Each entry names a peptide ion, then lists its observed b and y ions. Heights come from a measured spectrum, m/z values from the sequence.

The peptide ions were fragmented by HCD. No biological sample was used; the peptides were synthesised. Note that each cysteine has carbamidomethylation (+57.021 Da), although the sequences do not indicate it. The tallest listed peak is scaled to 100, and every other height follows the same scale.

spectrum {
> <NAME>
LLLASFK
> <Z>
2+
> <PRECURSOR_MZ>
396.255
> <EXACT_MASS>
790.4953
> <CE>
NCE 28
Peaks
147.113 | 7.0 <y1>
227.175 | 31.0 <b2>
283.171 | 2.0 <y5 2+>
294.181 | 12.0 <y2>
340.259 | 2.0 <b3>
381.213 | 16.0 <y3>
452.250 | 25.0 <y4>
565.334 | 100.0 <y5>
678.419 | 29.0 <y6>
}

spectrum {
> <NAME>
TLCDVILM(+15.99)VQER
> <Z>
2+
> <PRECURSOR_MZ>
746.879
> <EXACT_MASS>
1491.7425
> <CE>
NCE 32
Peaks
175.119 | 18.0 <y1>
215.139 | 39.0 <b2>
304.162 | 12.0 <y2>
396.208 | 2.0 <y6 2+>
432.220 | 24.0 <y3>
490.197 | 29.0 <b4>
502.284 | 1.0 <y8 2+>
531.289 | 29.0 <y4>
589.265 | 16.0 <b5>
639.813 | 2.0 <y10 2+>
678.324 | 47.0 <y5>
702.349 | 5.0 <b6>
791.408 | 100.0 <y6>
815.433 | 1.0 <b7>
904.492 | 95.0 <y7>
1003.560 | 28.0 <y8>
1118.587 | 35.0 <y9>
1278.618 | 37.0 <y10>
}

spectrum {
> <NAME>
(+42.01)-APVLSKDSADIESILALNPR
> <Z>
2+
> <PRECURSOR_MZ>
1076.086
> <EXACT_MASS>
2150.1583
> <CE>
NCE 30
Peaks
175.119 | 8.0 <y1>
211.108 | 26.0 <b2>
272.172 | 23.0 <y2>
310.176 | 67.0 <b3>
386.215 | 23.0 <y3>
423.260 | 27.0 <b4>
499.299 | 10.0 <y4>
510.292 | 9.0 <b5>
570.336 | 26.0 <y5>
683.420 | 20.0 <y6>
753.414 | 20.0 <b7>
821.444 | 15.0 <y15 2+>
840.446 | 8.0 <b8>
864.960 | 16.0 <y16 2+>
883.536 | 21.0 <y8>
921.502 | 20.0 <y17 2+>
1012.579 | 26.0 <y9>
1019.563 | 100.0 <y19 2+>
1125.663 | 19.0 <y10>
1240.690 | 22.0 <y11>
1311.727 | 14.0 <y12>
1398.759 | 27.0 <y13>
1513.786 | 36.0 <y14>
1641.881 | 12.0 <y15>
1728.913 | 21.0 <y16>
}

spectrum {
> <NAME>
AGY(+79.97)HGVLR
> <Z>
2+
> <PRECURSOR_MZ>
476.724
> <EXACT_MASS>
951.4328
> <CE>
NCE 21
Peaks
175.119 | 60.0 <y1>
288.203 | 45.0 <y2>
291.180 | 23.0 <y5 2+>
372.096 | 54.0 <b3>
387.271 | 10.0 <y3>
412.694 | 70.0 <y6 2+>
441.205 | 100.0 <y7 2+>
444.293 | 71.0 <y4>
509.154 | 34.0 <b4>
566.176 | 8.0 <b5>
581.352 | 66.0 <y5>
665.244 | 39.0 <b6>
778.328 | 72.0 <b7>
824.381 | 9.0 <y6>
}

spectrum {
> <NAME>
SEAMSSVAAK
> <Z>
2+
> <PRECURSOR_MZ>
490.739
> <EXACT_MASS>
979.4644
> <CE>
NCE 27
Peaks
147.113 | 2.0 <y1>
217.082 | 73.0 <b2>
218.150 | 4.0 <y2>
288.119 | 32.0 <b3>
289.187 | 7.0 <y3>
347.184 | 2.0 <y7 2+>
382.702 | 2.0 <y8 2+>
388.255 | 2.0 <y4>
419.159 | 2.0 <b4>
475.287 | 7.0 <y5>
562.320 | 39.0 <y6>
693.360 | 35.0 <y7>
764.397 | 100.0 <y8>
}

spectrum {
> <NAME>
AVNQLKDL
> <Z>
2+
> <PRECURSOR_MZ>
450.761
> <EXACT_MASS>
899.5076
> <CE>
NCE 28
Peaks
132.102 | 19.0 <y1>
171.113 | 47.0 <b2>
247.129 | 14.0 <y2>
285.156 | 8.0 <b3>
365.708 | 11.0 <y6 2+>
375.224 | 33.0 <y3>
385.214 | 3.0 <b7 2+>
413.214 | 5.0 <b4>
415.243 | 5.0 <y7 2+>
488.308 | 33.0 <y4>
526.298 | 6.0 <b5>
616.366 | 13.0 <y5>
730.409 | 100.0 <y6>
769.420 | 17.0 <b7>
829.478 | 5.0 <y7>
}